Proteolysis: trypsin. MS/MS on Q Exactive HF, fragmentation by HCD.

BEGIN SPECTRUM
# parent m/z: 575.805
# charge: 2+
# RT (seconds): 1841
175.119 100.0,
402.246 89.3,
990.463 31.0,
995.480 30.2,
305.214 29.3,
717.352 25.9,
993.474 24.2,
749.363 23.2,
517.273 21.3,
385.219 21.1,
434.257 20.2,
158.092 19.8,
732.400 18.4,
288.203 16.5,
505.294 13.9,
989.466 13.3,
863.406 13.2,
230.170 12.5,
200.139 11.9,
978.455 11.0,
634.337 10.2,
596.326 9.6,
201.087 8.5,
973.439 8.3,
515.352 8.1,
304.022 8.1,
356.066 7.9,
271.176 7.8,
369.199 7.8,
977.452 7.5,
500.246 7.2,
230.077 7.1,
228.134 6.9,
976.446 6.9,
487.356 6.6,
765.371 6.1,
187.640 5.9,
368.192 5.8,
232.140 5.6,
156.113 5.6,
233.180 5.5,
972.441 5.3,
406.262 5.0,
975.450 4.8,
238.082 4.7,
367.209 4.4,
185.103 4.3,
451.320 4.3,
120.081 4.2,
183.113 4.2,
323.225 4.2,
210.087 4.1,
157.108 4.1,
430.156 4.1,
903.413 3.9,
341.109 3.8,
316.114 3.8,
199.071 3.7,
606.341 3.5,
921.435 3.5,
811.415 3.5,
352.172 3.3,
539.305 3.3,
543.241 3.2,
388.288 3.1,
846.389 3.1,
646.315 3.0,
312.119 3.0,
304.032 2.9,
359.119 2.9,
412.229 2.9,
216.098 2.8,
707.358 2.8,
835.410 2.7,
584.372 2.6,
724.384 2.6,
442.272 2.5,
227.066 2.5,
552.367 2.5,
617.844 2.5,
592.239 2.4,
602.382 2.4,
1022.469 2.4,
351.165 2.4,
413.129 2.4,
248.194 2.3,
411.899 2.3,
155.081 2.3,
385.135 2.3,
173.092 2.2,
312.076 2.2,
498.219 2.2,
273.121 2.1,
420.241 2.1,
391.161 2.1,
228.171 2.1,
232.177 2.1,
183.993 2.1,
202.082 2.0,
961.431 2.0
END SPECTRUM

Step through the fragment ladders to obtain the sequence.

The precursor has m/z 575.805 and charge 2+, which gives a neutral mass of 1149.595 Da.

Starting from water plus a proton (19.018), the y series reads from the C-terminus:
y1 175.119: +156.101 = R
y2 288.203: +113.084 = L/I
y3 402.246: +114.043 = N
y4 517.273: +115.027 = D
y5 646.315: +129.042 = E
y6 717.352: +71.037 = A
Interval from the last y ion to the full peptide (MH+): 433.25 = E with the terminal +304.21

b ladder, read from the N-terminal end, beginning with a proton (1.007):
b1 434.257: +433.250 = E with the terminal +304.21
b2 505.294: +71.037 = A
b3 634.337: +129.043 = E
b4 749.363: +115.026 = D
b5 863.406: +114.043 = N
From the last b ion to the whole peptide (MH+, less water): 269.19 = a gap that fits L/I + R (order open)

The matched peptide is (tmtpro)-EAEDNLR, calculated mass 1149.595 Da. Note that the steps do not separate L from I.

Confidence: high
Peaks accounted for: y1-H2O 157.108; y1-NH3 158.092; int. AE-CO 173.092; y1 175.119; int. NL-CO 200.139; int. AE 201.087; int. DN-CO 202.082; int. NL 228.134; int. DN 230.077; y2-NH3 271.176; y2 288.203; whole tag 305.214; int. AED 316.114; int. EDN-H2O 341.109; int. EDN 359.119; y3-NH3 385.219; y3 402.246; a1 406.262; int. AEDN 430.156; b1 434.257; y4-NH3 500.246; b2 505.294; y4 517.273; a3 606.341; b3 634.337; y5 646.315; y6 717.352; b4 749.363; a5 835.410; b5 863.406